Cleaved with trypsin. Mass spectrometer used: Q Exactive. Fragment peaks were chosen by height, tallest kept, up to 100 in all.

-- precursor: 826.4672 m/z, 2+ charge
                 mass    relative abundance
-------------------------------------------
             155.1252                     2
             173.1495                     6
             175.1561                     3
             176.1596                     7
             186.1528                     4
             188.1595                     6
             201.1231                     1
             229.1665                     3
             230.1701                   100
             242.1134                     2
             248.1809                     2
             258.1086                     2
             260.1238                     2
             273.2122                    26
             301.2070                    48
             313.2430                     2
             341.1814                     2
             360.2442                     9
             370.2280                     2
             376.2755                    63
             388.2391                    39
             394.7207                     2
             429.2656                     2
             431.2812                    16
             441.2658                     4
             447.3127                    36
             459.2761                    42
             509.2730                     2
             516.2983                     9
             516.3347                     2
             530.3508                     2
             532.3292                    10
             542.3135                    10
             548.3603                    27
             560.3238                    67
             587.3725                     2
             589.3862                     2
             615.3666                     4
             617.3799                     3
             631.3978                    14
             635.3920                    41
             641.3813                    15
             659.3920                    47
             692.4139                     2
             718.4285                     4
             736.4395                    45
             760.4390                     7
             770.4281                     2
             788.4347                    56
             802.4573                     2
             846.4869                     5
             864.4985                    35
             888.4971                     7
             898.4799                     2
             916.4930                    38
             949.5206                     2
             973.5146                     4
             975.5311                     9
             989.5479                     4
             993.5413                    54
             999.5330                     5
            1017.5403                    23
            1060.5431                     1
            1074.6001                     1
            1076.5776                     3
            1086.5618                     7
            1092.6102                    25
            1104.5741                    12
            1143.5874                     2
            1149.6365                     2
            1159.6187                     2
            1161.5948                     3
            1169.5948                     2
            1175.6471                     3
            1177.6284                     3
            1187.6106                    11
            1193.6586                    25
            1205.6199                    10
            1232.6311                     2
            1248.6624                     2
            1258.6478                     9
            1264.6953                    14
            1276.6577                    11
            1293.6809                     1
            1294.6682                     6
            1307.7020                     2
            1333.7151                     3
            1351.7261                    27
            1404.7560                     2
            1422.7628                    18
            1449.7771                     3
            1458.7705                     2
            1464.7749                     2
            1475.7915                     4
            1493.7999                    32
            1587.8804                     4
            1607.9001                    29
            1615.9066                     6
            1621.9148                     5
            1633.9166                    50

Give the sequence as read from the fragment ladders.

Precursor m/z 826.4672 at 2+ works out to 1650.920 Da neutral mass.

For the y series, read from the C-terminus and start from water plus a proton (19.018):
y1 376.2755: +357.2577 = K(+229.16)
y2 447.3127: +71.0372 = A
y3 548.3603: +101.0476 = T
y4 635.3920: +87.0317 = S
y5 736.4395: +101.0475 = T
y6 864.4985: +128.0590 = Q
y7 993.5413: +129.0428 = E
y8 1092.6102: +99.0689 = V
y9 1193.6586: +101.0484 = T
y10 1264.6953: +71.0367 = A
y11 1351.7261: +87.0308 = S
Difference between MH+ and the last y ion: 300.20 = A with the terminal +229.16

Reading from the N-terminal end, the b series starts at a proton (1.007):
b1 301.2070: +300.1997 = A with the terminal +229.16
b2 388.2391: +87.0321 = S
b3 459.2761: +71.0370 = A
b4 560.3238: +101.0477 = T
b5 659.3920: +99.0682 = V
b6 788.4347: +129.0427 = E
b7 916.4930: +128.0583 = Q
b8 1017.5403: +101.0473 = T
b9 1104.5741: +87.0338 = S
b10 1205.6199: +101.0458 = T
b11 1276.6577: +71.0378 = A
Gap between the last b ion and the whole peptide (MH+, less water): 357.26 = K(+229.16)

The peptide assignment is [TMT6plex]-ASATVEQTSTAK[TMT6plex], for which the calculated mass is 1650.919 Da.

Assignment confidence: 99%
Explained peaks: 201.1231 int TV | 230.1701 whole tag | 242.1134 int SAT-H2O | 258.1086 int EQ | 260.1238 int SAT | 273.2122 a1 | 301.2070 b1 | 360.2442 a2 | 370.2280 b2-H2O | 376.2755 y1 | 388.2391 b2 | 431.2812 a3 | 441.2658 b3-H2O | 447.3127 y2 | 459.2761 b3 | 530.3508 y3-H2O | 532.3292 a4 | 542.3135 b4-H2O | 548.3603 y3 | 560.3238 b4 | 617.3799 y4-H2O | 631.3978 a5 | 635.3920 y4 | 641.3813 b5-H2O | 659.3920 b5 | 718.4285 y5-H2O | 736.4395 y5 | 760.4390 a6 | 770.4281 b6-H2O | 788.4347 b6 | 846.4869 y6-H2O | 864.4985 y6 | 888.4971 a7 | 898.4799 b7-H2O | 916.4930 b7 | 975.5311 y7-H2O | 989.5479 a8 | 993.5413 y7 | 999.5330 b8-H2O | 1017.5403 b8 | 1074.6001 y8-H2O | 1076.5776 a9 | 1086.5618 b9-H2O | 1092.6102 y8 | 1104.5741 b9 | 1175.6471 y9-H2O | 1177.6284 a10 | 1187.6106 b10-H2O | 1193.6586 y9 | 1205.6199 b10 | 1248.6624 a11 | 1258.6478 b11-H2O | 1264.6953 y10 | 1276.6577 b11 | 1333.7151 y11-H2O | 1351.7261 y11